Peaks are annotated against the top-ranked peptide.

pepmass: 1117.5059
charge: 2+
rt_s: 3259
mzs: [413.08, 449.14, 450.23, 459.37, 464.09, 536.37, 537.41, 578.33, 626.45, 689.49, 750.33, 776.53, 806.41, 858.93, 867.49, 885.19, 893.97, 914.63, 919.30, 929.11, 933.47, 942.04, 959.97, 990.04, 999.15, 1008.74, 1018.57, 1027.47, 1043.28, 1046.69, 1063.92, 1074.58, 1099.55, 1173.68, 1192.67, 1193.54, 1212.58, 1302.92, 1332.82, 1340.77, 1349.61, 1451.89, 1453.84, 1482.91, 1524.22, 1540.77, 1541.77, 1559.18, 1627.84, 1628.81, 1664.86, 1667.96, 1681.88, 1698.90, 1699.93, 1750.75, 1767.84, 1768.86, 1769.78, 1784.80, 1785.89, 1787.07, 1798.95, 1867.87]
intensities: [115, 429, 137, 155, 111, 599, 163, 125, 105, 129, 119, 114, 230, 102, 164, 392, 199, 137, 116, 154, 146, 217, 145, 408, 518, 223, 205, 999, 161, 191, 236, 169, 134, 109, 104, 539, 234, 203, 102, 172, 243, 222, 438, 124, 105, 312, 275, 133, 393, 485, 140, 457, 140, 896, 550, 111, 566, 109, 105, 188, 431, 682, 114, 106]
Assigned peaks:
mz,ion
1698.90,b16
536.37,y5
1767.84,b17-H2O
1699.93,b16+i
1628.81,b15+i
1453.84,y13
1785.89,b17
449.14,y4
1627.84,b15
885.19,y8
1540.77,y14
1541.77,y14+i
1349.61,b13
1212.58,b12
942.04,b18²⁺
867.49,a9 or y8-H2O
537.41,y5+i
1681.88,b16-NH3
450.23,y4+i
1099.55,b11
1192.67,y11
Best candidate: DGSTAYVSNFGLHDYASPIGY - 99%
Modifications: none
Calculated monoisotopic mass: 2232.9964 Da
Bonds covered: 10 of 20
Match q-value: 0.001
Source protein: Leucine-binding protein domain-containing protein (ACA1_109120, L8GCL7)

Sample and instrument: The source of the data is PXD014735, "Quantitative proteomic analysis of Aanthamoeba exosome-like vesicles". organism=Acanthamoeba castellanii. The study characterises extracellular vesicles released by the free-living amoeba Acanthamoeba castellanii and tests their effects on host cells. Vesicles purified from culture supernatant were profiled by label-free LC-MS/MS proteomics in a single run. Recorded for this sample: strain: ATCC 30010; material: extracellular vesicles from culture supernatant; medium: PYG medium (proteose peptone yeast extract glucose); extract: exosome-like vesicle protein, trypsin digest, desalted. Proteins were cut into peptides with trypsin. The instrument in this experiment was LTQ Orbitrap; ions were fragmented by CID. Fragment tolerance: 0.5 m/z.